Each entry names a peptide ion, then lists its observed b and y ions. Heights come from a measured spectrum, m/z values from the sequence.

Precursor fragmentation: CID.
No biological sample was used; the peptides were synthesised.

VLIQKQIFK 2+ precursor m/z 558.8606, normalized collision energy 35
* 213.160 ... 224 [b2]
* 268.166 ... 1 [y4++]
* 294.181 ... 163 [y2]
* 326.244 ... 52 [b3]
* 332.213 ... 2 [y5++]
* 396.242 ... 40 [y6++]
* 407.265 ... 73 [y3]
* 412.274 ... 6 [b7++]
* 452.784 ... 999 [y7++]
* 454.302 ... 57 [b4]
* 485.808 ... 5 [b8++]
* 509.326 ... 478 [y8++]
* 535.324 ... 182 [y4]
* 582.397 ... 32 [b5]
* 663.419 ... 342 [y5]
* 710.456 ... 69 [b6]
* 791.477 ... 441 [y6]
* 823.540 ... 151 [b7]
* 904.561 ... 482 [y7]
* 970.608 ... 137 [b8]
* 1017.646 ... 13 [y8]

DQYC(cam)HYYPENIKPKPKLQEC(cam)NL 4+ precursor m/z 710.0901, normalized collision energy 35
* 244.093 ... 68 [b2]
* 246.145 ... 27 [y2]
* 377.206 ... 4 [y9+++]
* 406.175 ... 16 [y3]
* 407.156 ... 25 [b3]
* 409.557 ... 10 [y10+++]
* 434.158 ... 13 [b6++]
* 452.255 ... 10 [y11+++]
* 501.258 ... 7 [y8++]
* 515.690 ... 70 [b7++]
* 527.964 ... 66 [y13+++]
* 535.218 ... 27 [y4]
* 564.216 ... 42 [b8++]
* 565.305 ... 15 [y9++]
* 567.187 ... 28 [b4]
* 570.252 ... 49 [b13+++]
* 603.329 ... 119 [y15+++]
* 613.832 ... 75 [y10++]
* 645.302 ... 724 [b15+++]
* 657.684 ... 96 [y16+++]
* 663.277 ... 100 [y5]
* 677.879 ... 999 [y11++]
* 685.759 ... 72 [b10++]
* 704.246 ... 24 [b5]
* 712.038 ... 2 [y17+++]
* 734.421 ... 22 [y12++]
* 742.301 ... 77 [b11++]
* 757.725 ... 52 [y18+++]
* 768.381 ... 159 [b18+++]
* 776.361 ... 38 [y6]
* 791.443 ... 50 [y13++]
* 806.348 ... 51 [b12++]
* 865.423 ... 661 [y20+++]
* 867.309 ... 118 [b6]
* 902.753 ... 13 [b21+++]
* 908.109 ... 18 [y21+++]
* 918.922 ... 29 [b14++]
* 967.449 ... 16 [b15++]
* 1001.508 ... 21 [y8]
* 1030.372 ... 151 [b7]
* 1031.496 ... 122 [b16++]
* 1127.425 ... 15 [b8]
* 1129.603 ... 9 [y9]
* 1152.068 ... 12 [b18++]
* 1216.589 ... 4 [b19++]
* 1226.656 ... 9 [y10]
* 1256.468 ... 27 [b9]
* 1296.604 ... 1 [b20++]
* 1353.626 ... 1 [b21++]
* 1354.751 ... 1 [y11]
* 1370.511 ... 8 [b10]
* 1467.835 ... 3 [y12]
* 1483.595 ... 16 [b11]
* 1611.690 ... 1 [b12]

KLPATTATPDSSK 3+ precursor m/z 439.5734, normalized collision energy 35
* 147.113 ... 16 [y1]
* 161.092 ... 1 [y3++]
* 170.123 ... 4 [b3++]
* 205.642 ... 1 [b4++]
* 234.145 ... 10 [y2]
* 242.186 ... 196 [b2]
* 256.166 ... 19 [b5++]
* 267.132 ... 195 [y5++]
* 306.689 ... 35 [b6++]
* 317.656 ... 138 [y6++]
* 321.177 ... 126 [y3]
* 339.239 ... 11 [b3]
* 342.208 ... 267 [b7++]
* 353.174 ... 164 [y7++]
* 392.732 ... 995 [b8++]
* 403.698 ... 78 [y8++]
* 410.276 ... 91 [b4]
* 436.204 ... 14 [y4]
* 454.222 ... 11 [y9++]
* 489.741 ... 125 [y10++]
* 498.772 ... 27 [b10++]
* 511.324 ... 218 [b5]
* 533.257 ... 999 [y5]
* 538.267 ... 40 [y11++]
* 542.288 ... 10 [b11++]
* 585.804 ... 469 [b12++]
* 612.372 ... 175 [b6]
* 634.304 ... 487 [y6]
* 683.409 ... 114 [b7]
* 705.341 ... 116 [y7]
* 784.456 ... 66 [b8]
* 806.389 ... 14 [y8]
* 907.437 ... 1 [y9]
* 1083.568 ... 1 [b11]

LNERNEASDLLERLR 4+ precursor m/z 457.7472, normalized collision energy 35
* 148.773 ... 1 [y3+++]
* 175.119 ... 6 [y1]
* 222.656 ... 9 [y3++]
* 228.134 ... 44 [b2]
* 257.143 ... 3 [b4++]
* 267.176 ... 1 [y6+++]
* 287.177 ... 4 [y4++]
* 288.203 ... 3 [y2]
* 314.164 ... 14 [b5++]
* 334.529 ... 14 [y8+++]
* 343.719 ... 20 [y5++]
* 357.177 ... 8 [b3]
* 358.208 ... 13 [y9+++]
* 378.685 ... 44 [b6++]
* 400.261 ... 208 [y6++]
* 401.223 ... 10 [y10+++]
* 414.204 ... 62 [b7++]
* 439.237 ... 13 [y11+++]
* 457.720 ... 1 [b8++]
* 457.775 ... 1 [y7++]
* 491.271 ... 92 [y12+++]
* 501.291 ... 596 [y8++]
* 513.278 ... 6 [b4]
* 514.262 ... 5 [b13+++]
* 515.233 ... 19 [b9++]
* 534.285 ... 832 [y13+++]
* 536.809 ... 203 [y9++]
* 551.957 ... 1 [b14+++]
* 572.299 ... 999 [y14+++]
* 601.330 ... 29 [y10++]
* 627.321 ... 9 [b5]
* 628.318 ... 4 [b11++]
* 658.352 ... 16 [y11++]
* 686.431 ... 2 [y5]
* 736.402 ... 1 [y12++]
* 756.363 ... 16 [b6]
* 770.889 ... 2 [b13++]
* 799.515 ... 1 [y6]
* 827.401 ... 6 [b7]
* 827.431 ... 6 [b14++]
* 914.433 ... 1 [b8]
* 914.542 ... 1 [y7]
* 1029.460 ... 1 [b9]
* 1142.544 ... 1 [b10]
* 1255.628 ... 1 [b11]

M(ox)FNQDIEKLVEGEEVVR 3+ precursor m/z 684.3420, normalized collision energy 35
* 274.187 ... 103 [y2]
* 295.111 ... 61 [b2]
* 316.174 ... 30 [y5++]
* 373.256 ... 106 [y3]
* 409.154 ... 105 [b3]
* 409.206 ... 105 [y7++]
* 502.298 ... 207 [y4]
* 511.734 ... 248 [b8++]
* 515.282 ... 58 [y9++]
* 537.213 ... 137 [b4]
* 568.276 ... 438 [b9++]
* 579.330 ... 79 [y10++]
* 617.810 ... 584 [b10++]
* 631.341 ... 215 [y5]
* 652.240 ... 287 [b5]
* 688.362 ... 26 [y6]
* 700.393 ... 96 [y12++]
* 710.842 ... 57 [b12++]
* 757.907 ... 39 [y13++]
* 765.324 ... 81 [b6]
* 817.405 ... 999 [y7]
* 821.936 ... 89 [y14++]
* 839.885 ... 105 [b14++]
* 878.957 ... 356 [y15++]
* 889.419 ... 931 [b15++]
* 894.366 ... 102 [b7]
* 916.473 ... 237 [y8]
* 938.953 ... 130 [b16++]
* 952.492 ... 129 [y16++]
* 1022.461 ... 83 [b8]
* 1029.557 ... 39 [y9]
* 1135.545 ... 91 [b9]
* 1157.652 ... 25 [y10]
* 1234.614 ... 43 [b10]
* 1363.656 ... 3 [b11]
* 1399.779 ... 3 [y12]
* 1420.678 ... 9 [b12]
* 1678.763 ... 5 [b14]

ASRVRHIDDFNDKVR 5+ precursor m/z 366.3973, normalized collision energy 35
* 137.597 ... 4 [y2++]
* 158.092 ... 10 [b3++]
* 159.076 ... 4 [b2]
* 173.108 ... 1 [y4+++]
* 175.119 ... 86 [y1]
* 201.645 ... 65 [y3++]
* 211.122 ... 2 [y5+++]
* 236.474 ... 66 [b6+++]
* 259.158 ... 42 [y4++]
* 260.145 ... 8 [y6+++]
* 274.168 ... 355 [b7+++]
* 274.187 ... 355 [y2]
* 285.677 ... 71 [b5++]
* 298.487 ... 2 [y7+++]
* 312.510 ... 999 [b8+++]
* 315.178 ... 14 [b3]
* 316.180 ... 59 [y5++]
* 336.830 ... 18 [y8+++]
* 350.853 ... 163 [b9+++]
* 354.207 ... 702 [b6++]
* 374.524 ... 164 [y9+++]
* 389.714 ... 256 [y6++]
* 402.282 ... 76 [y3]
* 410.749 ... 69 [b7++]
* 414.246 ... 39 [b4]
* 420.211 ... 70 [y10+++]
* 437.890 ... 132 [b11+++]
* 447.227 ... 744 [y7++]
* 468.262 ... 70 [b8++]
* 472.244 ... 8 [y11+++]
* 476.232 ... 350 [b12+++]
* 504.741 ... 467 [y8++]
* 505.267 ... 368 [y12+++]
* 517.309 ... 94 [y4]
* 525.776 ... 192 [b9++]
* 551.953 ... 16 [b14+++]
* 557.301 ... 2 [y13+++]
* 561.283 ... 38 [y9++]
* 570.347 ... 82 [b5]
* 586.312 ... 7 [y14+++]
* 599.310 ... 165 [b10++]
* 629.812 ... 3 [y10++]
* 631.352 ... 41 [y5]
* 656.331 ... 87 [b11++]
* 707.406 ... 1 [b6]
* 713.845 ... 17 [b12++]
* 757.397 ... 1 [y12++]
* 778.421 ... 6 [y6]
* 835.448 ... 1 [y13++]

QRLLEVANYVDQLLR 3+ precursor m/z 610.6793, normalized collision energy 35
* 175.119 ... 51 [y1]
* 199.629 ... 4 [b3++]
* 201.147 ... 5 [y3++]
* 285.167 ... 11 [b2]
* 288.203 ... 283 [y2]
* 320.692 ... 8 [b5++]
* 322.690 ... 22 [y5++]
* 370.227 ... 76 [b6++]
* 372.224 ... 69 [y6++]
* 398.251 ... 21 [b3]
* 401.287 ... 136 [y3]
* 405.745 ... 154 [b7++]
* 453.756 ... 168 [y7++]
* 462.767 ... 248 [b8++]
* 510.777 ... 244 [y8++]
* 511.335 ... 244 [b4]
* 529.346 ... 161 [y4]
* 544.298 ... 719 [b9++]
* 546.296 ... 107 [y9++]
* 593.833 ... 638 [b10++]
* 595.830 ... 67 [y10++]
* 640.378 ... 80 [b5]
* 644.373 ... 999 [y5]
* 651.346 ... 138 [b11++]
* 660.351 ... 32 [y11++]
* 715.375 ... 180 [b12++]
* 716.893 ... 51 [y12++]
* 739.446 ... 107 [b6]
* 743.441 ... 932 [y6]
* 771.917 ... 504 [b13++]
* 810.483 ... 204 [b7]
* 828.459 ... 478 [b14++]
* 851.486 ... 4 [y14++]
* 906.504 ... 178 [y7]
* 924.526 ... 112 [b8]
* 1020.547 ... 126 [y8]
* 1087.589 ... 66 [b9]
* 1091.584 ... 24 [y9]
* 1186.658 ... 2 [b10]
* 1190.653 ... 3 [y10]
* 1301.685 ... 3 [b11]
* 1429.743 ... 1 [b12]